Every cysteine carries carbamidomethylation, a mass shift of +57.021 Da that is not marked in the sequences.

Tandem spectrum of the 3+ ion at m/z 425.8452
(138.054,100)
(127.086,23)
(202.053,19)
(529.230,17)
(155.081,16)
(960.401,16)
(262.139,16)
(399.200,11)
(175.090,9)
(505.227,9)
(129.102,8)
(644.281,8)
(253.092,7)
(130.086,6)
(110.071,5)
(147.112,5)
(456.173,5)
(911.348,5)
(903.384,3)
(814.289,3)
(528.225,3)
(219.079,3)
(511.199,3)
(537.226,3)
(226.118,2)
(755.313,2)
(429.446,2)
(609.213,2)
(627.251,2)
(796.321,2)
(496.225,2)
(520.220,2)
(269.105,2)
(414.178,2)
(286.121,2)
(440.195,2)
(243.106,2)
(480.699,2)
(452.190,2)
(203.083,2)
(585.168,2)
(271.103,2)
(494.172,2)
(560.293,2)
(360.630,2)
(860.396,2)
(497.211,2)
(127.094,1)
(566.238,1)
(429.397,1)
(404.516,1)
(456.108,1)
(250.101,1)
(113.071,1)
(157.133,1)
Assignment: AM[+15.9949]PGMQNMHDK (confidence 0.99)
Modifications: oxidation on M2
Intensity explained: 38%
Species: Homo sapiens
Precursor neutral mass: 1274.514 Da
Residues whose order the peaks leave open: A1-M2, M5-Q6, N7-M8
Ion assignments:
Imm-H	110.071
y1-H2O	129.102
y1-NH3	130.086
y1	147.112
b2-CH4SO	155.081
b2	219.079
y2	262.139
PGM internal	286.121
y3	399.200
p-CH4SO^3	404.516
PGMQ internal	414.178
b5-CH4SO	440.195
y7^2	452.190
y8^2	480.699
y9-H2O^2	520.220
PGMQN internal	528.225
y9^2	529.230
y5-NH3	627.251
y5	644.281
y6-NH3	755.313
y7	903.384
y8	960.401

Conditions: Sample: Homo sapiens. Spectra were acquired by HCD fragmentation.